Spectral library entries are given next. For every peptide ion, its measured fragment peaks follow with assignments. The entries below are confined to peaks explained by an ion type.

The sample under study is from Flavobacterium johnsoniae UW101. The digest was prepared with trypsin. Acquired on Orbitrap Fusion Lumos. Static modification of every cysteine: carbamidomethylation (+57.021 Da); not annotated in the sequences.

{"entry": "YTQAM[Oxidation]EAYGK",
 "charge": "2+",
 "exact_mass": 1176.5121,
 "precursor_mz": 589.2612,
 "peakList": [[129.102, 9, "y1-H2O"], [130.086, 4, "y1-NH3"], [136.075, 100, "immonium Y"], [147.112, 8, "y1"], [172.107, 2, "internal QA-CO"], [186.123, 6, "y2-H2O"], [187.107, 1, "y2-NH3"], [200.102, 3, "internal QA"], [204.134, 34, "y2"], [212.102, 3, "internal TQ-H2O"], [219.079, 3, "internal AM[Oxidation]"], [230.113, 13, "internal TQ"], [237.123, 60, "a2"], [247.107, 13, "b2-H2O"], [265.118, 20, "b2"], [277.085, 4, "internal M[Oxidation]E"], [301.150, 3, "internal TQA"], [325.660, 2, "y6-CH4SO 2+"], [330.111, 11, "internal AM[Oxidation]E-H2O"], [348.122, 10, "internal AM[Oxidation]E"], [357.660, 2, "y6 2+"], [367.197, 31, "y3"], [375.165, 10, "b3-H2O"], [393.176, 4, "b3"], [419.159, 8, "internal AM[Oxidation]EA"], [438.234, 20, "y4"], [448.202, 21, "y8-H2O 2+"], [457.206, 2, "y8 2+"], [464.213, 3, "b4"], [476.181, 1, "internal QAM[Oxidation]E"], [507.731, 4, "y9 2+"], [511.185, 2, "internal M[Oxidation]EAY"], [549.265, 5, "y5-H2O"], [567.276, 18, "y5"], [580.256, 2, "precursor-H2O 2+"], [650.313, 15, "y6-CH4SO"], [714.311, 22, "y6"], [721.350, 38, "y7-CH4SO"], [747.332, 1, "b7-CH4SO"], [767.332, 2, "y7-H2O"], [785.348, 63, "y7"], [793.317, 2, "b7-H2O"], [849.407, 24, "y8-CH4SO"], [895.395, 10, "y8-H2O"], [896.381, 25, "y8-NH3"], [913.406, 35, "y8"], [950.455, 16, "y9-CH4SO"], [996.443, 3, "y9-H2O"], [1014.453, 18, "y9"]]}
Confidence: 99%

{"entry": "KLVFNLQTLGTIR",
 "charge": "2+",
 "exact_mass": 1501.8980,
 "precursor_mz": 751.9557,
 "peakList": [[175.119, 23, "y1"], [313.260, 11, "a3"], [341.255, 25, "b3"], [642.393, 100, "y6-H2O"], [771.434, 13, "y7-NH3"], [788.464, 23, "y7"], [1015.591, 17, "y9"], [1162.658, 43, "y10"], [1261.726, 26, "y11"], [1262.724, 34, "y11 13C"], [1374.813, 15, "y12"]]}
Confidence: 99%

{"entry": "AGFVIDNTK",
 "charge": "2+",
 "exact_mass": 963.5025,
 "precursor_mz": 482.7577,
 "peakList": [[120.080, 100, "immonium F"], [129.066, 3, "b2"], [129.102, 41, "y1-H2O"], [130.086, 10, "y1-NH3"], [147.112, 15, "y1"], [219.149, 17, "internal FV-CO"], [229.118, 7, "internal ID"], [247.144, 7, "internal FV"], [248.160, 7, "y2"], [276.134, 22, "b3"], [362.202, 19, "y3"], [460.202, 5, "y4-NH3"], [477.228, 15, "y4"], [590.313, 53, "y5"], [689.381, 22, "y6"]]}
Confidence: 99%